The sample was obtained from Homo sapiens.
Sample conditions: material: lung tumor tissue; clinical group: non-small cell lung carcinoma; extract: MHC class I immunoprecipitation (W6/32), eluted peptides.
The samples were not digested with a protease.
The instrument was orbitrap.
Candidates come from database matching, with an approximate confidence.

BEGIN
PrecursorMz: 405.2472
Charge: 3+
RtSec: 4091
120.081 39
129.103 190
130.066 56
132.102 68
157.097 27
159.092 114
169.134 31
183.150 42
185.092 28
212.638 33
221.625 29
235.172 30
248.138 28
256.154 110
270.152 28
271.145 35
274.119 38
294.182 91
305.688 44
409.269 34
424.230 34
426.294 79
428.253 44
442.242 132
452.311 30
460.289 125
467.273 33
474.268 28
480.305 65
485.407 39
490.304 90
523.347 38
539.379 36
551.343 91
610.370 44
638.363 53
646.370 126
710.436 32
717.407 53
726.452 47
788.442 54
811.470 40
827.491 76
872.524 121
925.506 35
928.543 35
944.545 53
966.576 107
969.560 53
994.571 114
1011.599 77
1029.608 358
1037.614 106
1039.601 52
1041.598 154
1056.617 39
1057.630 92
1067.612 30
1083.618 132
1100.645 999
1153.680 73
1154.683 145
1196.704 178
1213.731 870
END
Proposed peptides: no reliable match
Precursor neutral mass: 1212.720 Da